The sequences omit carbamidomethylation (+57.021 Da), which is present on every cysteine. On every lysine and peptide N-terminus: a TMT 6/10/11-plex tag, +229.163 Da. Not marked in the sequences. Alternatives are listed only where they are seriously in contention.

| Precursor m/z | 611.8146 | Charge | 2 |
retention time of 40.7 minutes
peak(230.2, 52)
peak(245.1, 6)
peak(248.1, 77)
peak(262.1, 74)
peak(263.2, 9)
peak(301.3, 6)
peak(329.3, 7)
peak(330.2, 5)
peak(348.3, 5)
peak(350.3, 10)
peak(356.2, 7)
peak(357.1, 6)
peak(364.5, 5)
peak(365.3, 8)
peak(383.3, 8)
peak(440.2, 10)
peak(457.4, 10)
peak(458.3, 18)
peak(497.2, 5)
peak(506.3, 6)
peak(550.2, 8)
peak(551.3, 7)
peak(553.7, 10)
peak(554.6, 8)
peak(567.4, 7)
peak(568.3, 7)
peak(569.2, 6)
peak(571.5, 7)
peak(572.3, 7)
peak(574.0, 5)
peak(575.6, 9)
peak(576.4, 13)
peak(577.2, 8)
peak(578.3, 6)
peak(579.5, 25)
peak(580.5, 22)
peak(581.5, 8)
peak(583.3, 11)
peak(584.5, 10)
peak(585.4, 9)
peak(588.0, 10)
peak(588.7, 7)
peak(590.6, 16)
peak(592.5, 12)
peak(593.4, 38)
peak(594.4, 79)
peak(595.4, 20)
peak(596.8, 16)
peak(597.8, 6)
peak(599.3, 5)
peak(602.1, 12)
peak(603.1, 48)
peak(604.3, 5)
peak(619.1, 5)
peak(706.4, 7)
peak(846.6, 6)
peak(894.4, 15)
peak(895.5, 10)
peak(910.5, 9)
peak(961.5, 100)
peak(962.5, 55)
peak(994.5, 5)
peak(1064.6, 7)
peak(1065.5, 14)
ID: VSTSGGQDSR, 95%
Chemical formula: C45[13C]4H84N15[15N]O20
Calculated monoisotopic mass: 1221.6152 Da
Precursor error: -0.5 ppm
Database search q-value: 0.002
From protein: Tyrosine-protein kinase receptor Tie-1 (TIE1, P35590)
Precursor neutral mass: 1221.615 Da
Peak annotations:
peak(230.2, 52) = ?
peak(245.1, 6) = y2-17
peak(248.1, 77) = ?
peak(262.1, 74) = y2
peak(263.2, 9) = ?
peak(301.3, 6) = a1
peak(329.3, 7) = b1
peak(330.2, 5) = ?
peak(348.3, 5) = ?
peak(350.3, 10) = ?
peak(356.2, 7) = ?
peak(357.1, 6) = ?
peak(364.5, 5) = ?
peak(365.3, 8) = ?
peak(383.3, 8) = ?
peak(440.2, 10) = ?
peak(457.4, 10) = ?
peak(458.3, 18) = ?
peak(497.2, 5) = ?
peak(506.3, 6) = ?
peak(550.2, 8) = ?
peak(551.3, 7) = ?
peak(553.7, 10) = ?
peak(554.6, 8) = ?
peak(567.4, 7) = ?
peak(568.3, 7) = ?
peak(569.2, 6) = ?
peak(571.5, 7) = ?
peak(572.3, 7) = ?
peak(574.0, 5) = ?
peak(575.6, 9) = ?
peak(576.4, 13) = a4
peak(577.2, 8) = ?
peak(578.3, 6) = ?
peak(579.5, 25) = ?
peak(580.5, 22) = ?
peak(581.5, 8) = ?
peak(583.3, 11) = ?
peak(584.5, 10) = ?
peak(585.4, 9) = ?
peak(588.0, 10) = ?
peak(588.7, 7) = ?
peak(590.6, 16) = ?
peak(592.5, 12) = ?
peak(593.4, 38) = ?
peak(594.4, 79) = ?
peak(595.4, 20) = ?
peak(596.8, 16) = ?
peak(597.8, 6) = ?
peak(599.3, 5) = ?
peak(602.1, 12) = ?
peak(603.1, 48) = prec-18^2+
peak(604.3, 5) = ?
peak(619.1, 5) = ?
peak(706.4, 7) = y7
peak(846.6, 6) = b7
peak(894.4, 15) = y9
peak(895.5, 10) = y9 M+1
peak(910.5, 9) = ?
peak(961.5, 100) = b8
peak(962.5, 55) = b8 M+1
peak(994.5, 5) = ?
peak(1064.6, 7) = ?
peak(1065.5, 14) = ?

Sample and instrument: Sample organism: Homo sapiens. The digestion used trypsin. Instrument = Orbitrap Fusion; fragmentation = CID. The fragment scans are low resolution (about ±0.5 m/z).